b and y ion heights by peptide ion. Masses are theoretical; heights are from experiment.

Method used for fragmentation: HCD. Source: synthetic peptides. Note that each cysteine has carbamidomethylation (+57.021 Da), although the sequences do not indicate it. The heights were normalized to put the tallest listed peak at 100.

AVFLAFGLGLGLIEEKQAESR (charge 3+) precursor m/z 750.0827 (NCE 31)
171.11	52	b2
175.12	57	y1
262.15	19	y2
318.18	73	b3
431.27	16	b4
462.23	11	y4
502.30	20	b5
590.29	13	y5
686.88	16	y12(2+)
715.39	73	y13(2+)
718.38	28	y6
771.93	26	y14(2+)
800.44	85	y15(2+)
847.43	28	y7
873.97	78	y16(2+)
909.49	100	y17(2+)
966.03	25	y18(2+)
976.47	43	y8
1039.57	26	y19(2+)
1089.55	40	y9
1159.69	20	b12
1202.64	16	y10
1259.66	52	y11
1429.76	16	y13

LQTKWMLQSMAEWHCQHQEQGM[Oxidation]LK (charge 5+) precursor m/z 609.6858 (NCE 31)
147.11	41	y1
242.15	100	b2
260.20	16	y2
329.19	10	b5(2+)
343.20	5	b3
394.71	9	b6(2+)
464.25	19	y4
493.74	19	y8(2+)
533.24	37	y12(3+)
558.80	8	b9(2+)
576.25	11	y13(3+)
592.31	31	y5
599.93	30	y14(3+)
637.78	30	y10(2+)
643.61	18	y15(3+)
657.37	24	b5
672.62	52	y16(3+)
706.31	61	y11(2+)
715.31	13	y17(3+)
721.35	29	y6
788.41	52	b6
799.35	36	y12(2+)
849.41	17	y7
863.87	24	y13(2+)
899.39	67	y14(2+)
964.91	18	y15(2+)
986.47	9	y8
1008.43	38	y16(2+)
1072.46	8	y17(2+)
1274.56	7	y10

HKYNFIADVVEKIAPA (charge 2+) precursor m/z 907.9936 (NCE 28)
187.11	15	y2
258.14	9	y3
266.16	9	b2
371.23	1	y4
429.22	2	b3
495.25	1	b8(2+)
499.32	2	y5
543.27	1	b4
544.78	2	b9(2+)
594.31	1	b10(2+)
628.37	1	y6
658.84	4	b11(2+)
690.34	3	b5
722.88	14	b12(2+)
727.43	1	y7
779.42	30	b13(2+)
803.42	5	b6
814.94	100	b14(2+)
839.46	2	y15(2+)
863.47	4	b15(2+)
874.46	3	b7
941.53	1	y9
989.48	4	b8
1012.57	2	y10
1088.55	6	b9
1125.65	1	y11
1187.62	6	b10
1316.66	6	b11
1386.76	1	y13
1549.83	3	y14
1557.84	2	b13
1628.88	4	b14

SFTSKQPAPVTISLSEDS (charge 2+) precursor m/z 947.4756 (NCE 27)
106.05	2	y1
221.08	16	y2
235.11	14	b2
336.16	9	b3
350.12	10	y3
423.19	6	b4
437.15	39	y4
472.75	1	b9(2+)
522.28	4	b10(2+)
550.24	20	y5
551.28	18	b5
572.80	14	b11(2+)
629.35	9	b12(2+)
637.27	57	y6
672.86	16	b13(2+)
679.34	68	b6
729.40	5	b14(2+)
736.39	3	y14(2+)
750.35	16	y7
772.92	12	b15(2+)
776.39	8	b7
779.90	4	y15(2+)
830.43	16	y16(2+)
837.44	3	b16(2+)
847.43	100	b8
851.40	22	y8
894.95	10	b17(2+)
944.48	3	b9
950.47	1	y9
1043.55	48	b10
1047.52	56	y10
1118.56	3	y11
1144.60	19	b11
1215.61	29	y12
1257.68	61	b12
1343.67	5	y13
1344.72	15	b13
1457.80	15	b14
1471.76	3	y14
1544.83	4	b15
1558.80	3	y15

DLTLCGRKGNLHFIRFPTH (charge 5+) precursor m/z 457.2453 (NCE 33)
129.07	1	y2(2+)
156.08	100	y1
229.12	65	b2
257.12	3	y2
330.17	1	b3
352.19	4	y8(3+)
354.18	3	y3
459.25	8	y7(2+)
501.25	2	y4
527.78	9	y8(2+)
560.65	12	y14(3+)
584.32	3	y9(2+)
613.99	65	y15(3+)
641.35	2	y10(2+)
651.68	12	y16(3+)
685.37	3	y17(3+)
770.43	6	y6
917.50	9	y7

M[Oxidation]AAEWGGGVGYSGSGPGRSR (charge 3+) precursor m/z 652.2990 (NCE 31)
175.12	3	y1
219.08	34	b2
262.15	1	y2
290.12	19	b3
315.18	1	y6(2+)
387.20	1	y8(2+)
419.16	10	b4
430.72	1	y9(2+)
512.25	2	y10(2+)
540.76	9	y11(2+)
590.30	3	y12(2+)
618.81	7	y13(2+)
647.32	21	y14(2+)
662.26	1	b6
675.83	100	y15(2+)
768.87	94	y16(2+)
773.40	1	y8
833.39	68	y17(2+)
868.91	66	y18(2+)
904.43	17	y19(2+)
1080.52	1	y11

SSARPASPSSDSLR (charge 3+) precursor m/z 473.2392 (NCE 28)
175.07	12	b2
175.12	5	y1
201.61	1	b4(2+)
250.13	2	b5(2+)
285.65	5	b6(2+)
288.20	2	y2
289.15	2	y5(2+)
329.17	17	b7(2+)
375.24	19	y3
377.70	6	b8(2+)
381.19	78	y7(2+)
402.21	7	b4
421.21	4	b9(2+)
424.71	2	y8(2+)
464.73	1	b10(2+)
490.26	16	y4
508.75	1	y10(2+)
570.30	19	b6
577.29	49	y5
586.80	4	y11(2+)
622.32	44	y12(2+)
657.33	100	b7
664.33	55	y6
665.84	18	y13(2+)
761.38	27	y7
841.42	4	b9
848.41	2	y8
1016.50	2	y10

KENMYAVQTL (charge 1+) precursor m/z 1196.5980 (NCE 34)
132.10	7	y1
233.15	3	y2
258.14	18	b2
361.21	7	y3
372.19	20	b3
503.23	32	b4
666.29	53	b5
737.33	89	b6
836.40	100	b7
964.46	29	b8
1065.50	12	b9

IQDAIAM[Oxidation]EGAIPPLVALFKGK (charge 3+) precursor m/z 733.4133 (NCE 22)
147.11	5	y1
204.13	2	y2
242.15	26	b2
357.18	7	b3
428.21	9	b4
535.34	100	y10(2+)
541.30	10	b5
591.88	6	y11(2+)
592.38	5	y5
612.34	4	b6
720.43	5	y14(2+)
793.95	6	y15(2+)
829.47	27	y16(2+)
886.01	8	y17(2+)
888.41	5	b8
921.53	6	y18(2+)
945.43	5	b9
972.62	7	y9
979.04	50	y19(2+)
1016.47	22	b10
1043.07	4	y20(2+)
1069.68	36	y10
1129.56	20	b11
1182.76	3	y11

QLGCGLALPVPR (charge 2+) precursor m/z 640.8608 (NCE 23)
175.12	1	y1
242.15	26	b2
272.17	39	y2
299.17	9	b3
371.24	3	y3
459.20	8	b4
468.29	100	y4
491.78	4	y9(2+)
516.22	3	b5
520.29	4	y10(2+)
576.83	5	y11(2+)
581.38	48	y5
629.31	11	b6
652.41	60	y6
700.34	10	b7
765.50	12	y7
813.43	18	b8
822.52	34	y8
982.55	10	y9
1009.55	11	b10
1039.57	61	y10
1152.66	3	y11

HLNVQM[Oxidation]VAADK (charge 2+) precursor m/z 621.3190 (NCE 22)
147.11	18	y1
251.15	100	b2
262.14	14	y2
333.18	14	y3
365.19	10	b3
370.18	5	b6(2+)
404.21	11	y4
419.72	5	b7(2+)
455.23	4	b8(2+)
464.26	10	b4
503.28	4	y5
552.79	13	y10(2+)
592.32	8	b5
739.36	7	b6
778.38	12	y7
838.42	12	b7
877.44	15	y8
909.46	14	b8
980.50	13	b9
991.49	95	y9
1095.53	21	b10
1104.57	22	y10

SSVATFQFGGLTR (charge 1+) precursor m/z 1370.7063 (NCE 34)
175.07	3	b2
175.12	100	y1
274.14	19	b3
276.17	13	y2
345.18	21	b4
389.25	7	y3
446.22	22	b5
446.27	10	y4
503.29	30	y5
593.29	11	b6
650.36	28	y6
721.35	13	b7
778.42	15	y7
868.42	9	b8
925.49	19	y8
982.46	7	b10
1026.54	11	y9
1095.55	4	b11
1097.57	13	y10
1196.59	7	b12
1196.64	7	y11
1283.67	3	y12